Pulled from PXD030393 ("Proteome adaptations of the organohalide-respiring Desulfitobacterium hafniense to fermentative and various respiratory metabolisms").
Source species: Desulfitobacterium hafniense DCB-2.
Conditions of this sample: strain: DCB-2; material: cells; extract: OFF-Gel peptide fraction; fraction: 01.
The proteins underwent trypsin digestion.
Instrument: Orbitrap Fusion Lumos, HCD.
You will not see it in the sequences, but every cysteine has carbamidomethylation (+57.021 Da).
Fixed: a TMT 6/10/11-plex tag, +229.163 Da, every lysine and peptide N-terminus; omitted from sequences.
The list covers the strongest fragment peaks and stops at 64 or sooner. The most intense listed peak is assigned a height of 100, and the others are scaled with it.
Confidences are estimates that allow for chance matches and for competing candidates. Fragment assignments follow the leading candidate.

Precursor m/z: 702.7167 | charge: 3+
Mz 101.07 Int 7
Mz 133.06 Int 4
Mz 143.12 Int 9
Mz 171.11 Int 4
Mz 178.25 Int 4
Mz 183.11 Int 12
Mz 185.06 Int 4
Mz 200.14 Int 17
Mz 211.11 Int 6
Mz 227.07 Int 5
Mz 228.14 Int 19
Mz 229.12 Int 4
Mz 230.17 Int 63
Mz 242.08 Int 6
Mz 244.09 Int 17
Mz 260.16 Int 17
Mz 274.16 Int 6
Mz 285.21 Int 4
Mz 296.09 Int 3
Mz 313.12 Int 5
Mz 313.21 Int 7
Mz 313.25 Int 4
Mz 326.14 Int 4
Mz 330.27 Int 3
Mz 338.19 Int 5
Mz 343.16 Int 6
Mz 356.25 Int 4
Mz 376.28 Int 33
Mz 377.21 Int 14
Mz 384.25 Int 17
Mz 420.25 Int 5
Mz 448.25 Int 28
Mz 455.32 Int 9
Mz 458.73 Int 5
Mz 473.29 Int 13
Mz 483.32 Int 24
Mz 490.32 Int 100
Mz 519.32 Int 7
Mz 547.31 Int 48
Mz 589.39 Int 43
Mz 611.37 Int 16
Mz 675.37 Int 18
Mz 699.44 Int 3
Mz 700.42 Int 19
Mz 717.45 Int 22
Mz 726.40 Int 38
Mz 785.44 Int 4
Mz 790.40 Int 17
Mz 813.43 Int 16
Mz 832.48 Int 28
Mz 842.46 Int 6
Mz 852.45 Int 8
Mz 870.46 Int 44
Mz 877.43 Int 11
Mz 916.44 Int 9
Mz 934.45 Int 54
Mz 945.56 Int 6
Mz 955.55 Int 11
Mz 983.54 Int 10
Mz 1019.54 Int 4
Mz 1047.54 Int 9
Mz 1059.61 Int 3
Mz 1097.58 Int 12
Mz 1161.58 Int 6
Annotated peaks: y1 +K = 376.28; y2 +N = 490.32; y3 +V = 589.39; y4 +Q = 717.45; y5 +D = 832.48; y6 +L = 945.56; y7 +N = 1059.61; b1 +M[+15.9949] = 377.21; b2 +A = 448.25; b3 +V = 547.31; b4 +Q = 675.37; b5 +D = 790.40; b6 +S = 877.43; b7 +G = 934.45; b8 +L = 1047.54; b9 +N = 1161.58; y2-NH3 = 473.29; y4-H2O = 699.44; y4-NH3 = 700.42; b2-CH4SO = 384.25; b3-CH4SO = 483.32; b4-CH4SO = 611.37; b5-CH4SO = 726.40; b6-CH4SO = 813.43; b7-CH4SO = 870.46; b7-H2O = 916.44; b8-CH4SO = 983.54; b9-CH4SO = 1097.58; a2 = 420.25; a3 = 519.32; a8 = 1019.54; int(AV-CO) = 143.12; int(AV) = 171.11; int(VQ-CO) = 200.14; int(VQ) = 228.14; int(LD) = 229.12; int(QD) = 244.09; int(VQD) = 343.16; imm Q = 101.07; cleaved tag = 230.17
Best match: M[+15.9949]AVQDSGLNLDQVNK, 0.99
PTMs: oxidation on M1
Elemental formula: C83[13C]8H154N22[15N]2O30S
Explained intensity: 85%
Bonds covered: 14 of 14
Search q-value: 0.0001
Observed mass: 2105.128 Da